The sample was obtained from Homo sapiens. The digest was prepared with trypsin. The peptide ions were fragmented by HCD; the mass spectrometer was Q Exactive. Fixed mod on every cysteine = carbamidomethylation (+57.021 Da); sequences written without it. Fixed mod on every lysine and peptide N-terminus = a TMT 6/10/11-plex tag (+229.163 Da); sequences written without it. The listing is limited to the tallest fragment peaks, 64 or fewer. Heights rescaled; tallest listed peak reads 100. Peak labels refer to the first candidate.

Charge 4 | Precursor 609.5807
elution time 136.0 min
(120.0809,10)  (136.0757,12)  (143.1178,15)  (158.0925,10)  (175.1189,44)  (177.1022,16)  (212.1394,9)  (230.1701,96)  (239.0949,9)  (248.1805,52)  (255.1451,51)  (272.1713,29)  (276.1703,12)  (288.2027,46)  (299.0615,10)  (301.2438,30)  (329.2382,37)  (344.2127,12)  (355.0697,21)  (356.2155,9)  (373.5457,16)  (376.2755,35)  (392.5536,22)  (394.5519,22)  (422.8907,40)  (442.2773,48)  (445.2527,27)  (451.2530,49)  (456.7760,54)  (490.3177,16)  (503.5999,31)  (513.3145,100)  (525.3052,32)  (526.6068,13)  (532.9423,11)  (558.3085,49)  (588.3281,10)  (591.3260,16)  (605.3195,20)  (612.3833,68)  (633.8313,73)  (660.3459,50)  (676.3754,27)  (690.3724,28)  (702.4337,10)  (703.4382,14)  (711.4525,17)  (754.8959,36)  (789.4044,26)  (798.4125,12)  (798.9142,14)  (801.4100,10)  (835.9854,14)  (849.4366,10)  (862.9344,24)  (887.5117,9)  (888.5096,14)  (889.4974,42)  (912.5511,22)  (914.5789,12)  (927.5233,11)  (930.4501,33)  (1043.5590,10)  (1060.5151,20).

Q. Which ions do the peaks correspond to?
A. 175.1189 [y1], 272.1713 [y2], 442.2773 [y4], 513.3145 [y5], 612.3833 [y6], 711.4525 [y7], 927.5233 [y9], 912.5511 [b6], 456.7760 [b6++], 525.3052 [b7++], 605.3195 [b8++], 633.8313 [b9++], 422.8907 [b9+++], 690.3724 [b10++], 754.8959 [b11++], 503.5999 [b11+++], 798.4125 [b12++], 862.9344 [b13++], 158.0925 [y1-NH3], 255.1451 [y2-NH3], 789.4044 [b12-H2O++], 230.1701 [tag ion], 798.9142 [b12++ iso1]

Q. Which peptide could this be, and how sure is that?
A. ILRGQDHCGIESEVVAGIPR (firm)
Looks chimeric with: NVDWGEIR, 2+, precursor 609.33. Ions: 288.2027 [y2], 558.3085 [b3], 660.3459 [y5], 801.4100 [b5], 930.4501 [b6]